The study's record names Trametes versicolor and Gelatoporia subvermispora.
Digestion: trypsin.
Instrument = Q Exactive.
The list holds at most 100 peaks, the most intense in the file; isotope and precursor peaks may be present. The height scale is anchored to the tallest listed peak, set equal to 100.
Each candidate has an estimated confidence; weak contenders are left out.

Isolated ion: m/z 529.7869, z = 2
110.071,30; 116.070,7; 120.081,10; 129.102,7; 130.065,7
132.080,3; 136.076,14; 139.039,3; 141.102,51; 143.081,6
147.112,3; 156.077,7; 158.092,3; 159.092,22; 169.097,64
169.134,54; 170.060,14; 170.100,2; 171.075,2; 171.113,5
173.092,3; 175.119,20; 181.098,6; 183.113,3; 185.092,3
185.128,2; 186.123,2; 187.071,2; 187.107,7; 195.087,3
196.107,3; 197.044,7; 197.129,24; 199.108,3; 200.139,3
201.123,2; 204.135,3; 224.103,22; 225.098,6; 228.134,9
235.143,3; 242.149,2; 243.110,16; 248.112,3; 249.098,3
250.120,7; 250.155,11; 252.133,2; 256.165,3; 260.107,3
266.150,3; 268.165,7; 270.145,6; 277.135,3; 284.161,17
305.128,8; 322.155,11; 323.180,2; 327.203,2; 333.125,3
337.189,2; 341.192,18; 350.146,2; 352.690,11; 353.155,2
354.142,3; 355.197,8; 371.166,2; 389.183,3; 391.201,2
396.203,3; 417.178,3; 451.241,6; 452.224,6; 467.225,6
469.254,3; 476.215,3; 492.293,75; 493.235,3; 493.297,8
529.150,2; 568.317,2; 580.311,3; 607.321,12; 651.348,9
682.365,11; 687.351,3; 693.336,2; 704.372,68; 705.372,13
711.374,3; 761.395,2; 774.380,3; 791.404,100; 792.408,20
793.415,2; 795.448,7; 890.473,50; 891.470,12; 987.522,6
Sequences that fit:
* APVSPDGFLR (prob. 99%)
Modifications: none; Monoisotopic mass: 1057.5556 Da; Precursor error: +3.4 ppm; Share of listed intensity explained: 64%; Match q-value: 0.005; Observed mass: 1057.559 Da
Fragment matches: 175.119 -> y1, 492.293 -> y4, 607.321 -> y5, 704.372 -> y6, 352.690 -> y6 2+, 791.404 -> y7, 396.203 -> y7 2+, 890.473 -> y8, 987.522 -> y9, 169.097 -> b2, 268.165 -> b3, 355.197 -> b4, 158.092 -> y1-NH3, 687.351 -> y6-NH3, 774.380 -> y7-NH3, 250.155 -> b3-H2O, 337.189 -> b4-H2O, 141.102 -> a2, 327.203 -> a4, 169.134 -> int(PV-CO), 185.092 -> int(SP), 187.107 -> int(VS), 197.129 -> int(PV), 266.150 -> int(PVS-H2O), 284.161 -> int(PVS), 417.178 -> int(PDGF), 120.081 -> imm. F, 170.100 -> b2 iso1, 493.297 -> y4 iso1, 705.372 -> y6 iso1, 792.408 -> y7 iso1, 793.415 -> y7 iso2, 891.470 -> y8 iso1